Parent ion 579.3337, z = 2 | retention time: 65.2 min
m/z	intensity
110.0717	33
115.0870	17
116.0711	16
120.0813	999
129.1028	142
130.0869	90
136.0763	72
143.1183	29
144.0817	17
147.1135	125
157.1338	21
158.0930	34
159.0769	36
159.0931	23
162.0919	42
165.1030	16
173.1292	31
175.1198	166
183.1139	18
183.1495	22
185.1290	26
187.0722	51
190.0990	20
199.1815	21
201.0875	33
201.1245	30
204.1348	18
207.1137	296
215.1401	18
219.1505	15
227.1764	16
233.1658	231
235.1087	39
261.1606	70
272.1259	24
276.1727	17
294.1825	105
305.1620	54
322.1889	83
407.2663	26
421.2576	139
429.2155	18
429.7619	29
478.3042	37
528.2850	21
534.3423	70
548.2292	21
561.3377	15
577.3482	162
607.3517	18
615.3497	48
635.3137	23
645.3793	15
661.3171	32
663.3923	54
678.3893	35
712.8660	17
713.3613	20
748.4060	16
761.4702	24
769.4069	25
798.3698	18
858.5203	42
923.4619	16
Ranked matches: {"DALPSLMVLAK": "90%"}
Molecular formula: C52H92N12O15S
Theoretical neutral mass: 1156.6526 Da
Precursor mass error: +0.2 ppm
Matched intensity: 14%
Measured neutral mass: 1156.653 Da
Assigned peaks: [(147.1135, "y1 +K"), (561.3377, "y5"), (761.4702, "y7 +SL"), (858.5203, "y8 +P"), (429.7619, "y8++"), (187.0722, "b2 +DA"), (129.1028, "y1-H2O"), (130.0869, "y1-NH3"), (201.1245, "y2-NH3"), (159.0769, "a2")]

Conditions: Digestion: trypsin. These are HCD spectra.